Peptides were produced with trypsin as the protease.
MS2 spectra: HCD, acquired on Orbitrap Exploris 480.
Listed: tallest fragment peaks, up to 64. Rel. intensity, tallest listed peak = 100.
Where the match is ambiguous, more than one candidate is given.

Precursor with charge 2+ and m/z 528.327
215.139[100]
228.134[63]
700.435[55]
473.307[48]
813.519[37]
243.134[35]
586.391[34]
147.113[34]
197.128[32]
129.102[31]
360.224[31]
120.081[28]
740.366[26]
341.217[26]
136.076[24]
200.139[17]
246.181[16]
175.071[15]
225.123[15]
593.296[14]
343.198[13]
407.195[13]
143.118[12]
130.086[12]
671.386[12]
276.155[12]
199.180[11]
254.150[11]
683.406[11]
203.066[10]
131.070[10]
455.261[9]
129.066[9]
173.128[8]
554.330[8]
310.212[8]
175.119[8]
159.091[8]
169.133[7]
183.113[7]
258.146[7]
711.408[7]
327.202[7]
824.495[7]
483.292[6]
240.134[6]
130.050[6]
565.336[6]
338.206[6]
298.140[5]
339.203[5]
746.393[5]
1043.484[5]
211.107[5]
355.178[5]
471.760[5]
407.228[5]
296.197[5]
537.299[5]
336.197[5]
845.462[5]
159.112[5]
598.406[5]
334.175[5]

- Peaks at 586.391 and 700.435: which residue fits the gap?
  The interval measures 114.044 and matches asparagine (N), residue mass 114.043.

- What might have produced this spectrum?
  * ELINILNVK (prob. 99%)

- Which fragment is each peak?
  129.102 [y1-H2O], 130.086 [y1-NH3], 147.113 [y1], 200.139 [internal IN-CO], 215.139 [a2], 225.123 [b2-H2O], 228.134 [internal IN], 243.134 [b2], 246.181 [y2], 327.202 [internal LNV], 338.206 [b3-H2O], 341.217 [internal LIN], 343.198 [y3-NH3], 360.224 [y3], 455.261 [internal NILN], 473.307 [y4], 565.336 [b5-H2O], 586.391 [y5], 683.406 [y6-NH3], 700.435 [y6], 813.519 [y7]

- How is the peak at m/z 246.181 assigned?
  For m/z 246.181, the assignment is y2: the last 2 residues (VK), charge 1+.

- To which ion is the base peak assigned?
  m/z 215.139: a2, the first 2 residues (EL), charge 1+, minus CO.